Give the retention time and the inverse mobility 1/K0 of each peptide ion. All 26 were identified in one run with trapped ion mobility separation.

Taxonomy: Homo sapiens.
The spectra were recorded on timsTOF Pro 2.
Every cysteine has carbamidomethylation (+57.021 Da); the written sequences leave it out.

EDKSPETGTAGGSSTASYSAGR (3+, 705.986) RT 28.6 min; 1/K0 = 0.897
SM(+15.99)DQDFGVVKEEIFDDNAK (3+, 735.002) RT 70.0 min; 1/K0 = 0.936
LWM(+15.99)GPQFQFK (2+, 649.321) RT 73.2 min; 1/K0 = 0.955
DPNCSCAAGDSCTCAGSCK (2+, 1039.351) RT 46.0 min; 1/K0 = 1.159
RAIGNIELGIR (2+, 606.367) RT 56.2 min; 1/K0 = 0.983
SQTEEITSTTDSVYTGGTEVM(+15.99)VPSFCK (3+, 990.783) RT 76.6 min; 1/K0 = 1.180
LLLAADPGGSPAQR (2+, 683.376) RT 55.9 min; 1/K0 = 0.992
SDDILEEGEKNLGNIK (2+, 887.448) RT 67.5 min; 1/K0 = 1.166
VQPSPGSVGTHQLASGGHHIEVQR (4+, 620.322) RT 39.9 min; 1/K0 = 0.958
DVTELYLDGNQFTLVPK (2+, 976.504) RT 92.4 min; 1/K0 = 1.172
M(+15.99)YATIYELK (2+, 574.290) RT 58.3 min; 1/K0 = 0.926
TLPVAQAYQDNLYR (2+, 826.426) RT 65.8 min; 1/K0 = 1.088
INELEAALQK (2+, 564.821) RT 57.3 min; 1/K0 = 0.913
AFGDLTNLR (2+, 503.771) RT 61.1 min; 1/K0 = 0.889
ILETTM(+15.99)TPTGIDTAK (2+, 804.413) RT 53.8 min; 1/K0 = 1.048
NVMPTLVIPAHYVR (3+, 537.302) RT 72.1 min; 1/K0 = 0.886
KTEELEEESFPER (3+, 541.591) RT 44.4 min; 1/K0 = 0.867
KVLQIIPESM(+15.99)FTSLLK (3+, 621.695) RT 85.4 min; 1/K0 = 0.911
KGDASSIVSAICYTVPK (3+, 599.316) RT 70.1 min; 1/K0 = 0.914
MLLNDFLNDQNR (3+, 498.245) RT 79.4 min; 1/K0 = 0.804
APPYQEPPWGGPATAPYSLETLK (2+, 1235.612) RT 85.0 min; 1/K0 = 1.309
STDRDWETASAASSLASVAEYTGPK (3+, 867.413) RT 75.7 min; 1/K0 = 1.170
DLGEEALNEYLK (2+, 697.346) RT 77.2 min; 1/K0 = 0.998
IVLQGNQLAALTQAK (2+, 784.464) RT 70.9 min; 1/K0 = 1.095
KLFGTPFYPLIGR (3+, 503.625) RT 81.8 min; 1/K0 = 0.825
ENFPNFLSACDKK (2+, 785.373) RT 61.6 min; 1/K0 = 1.077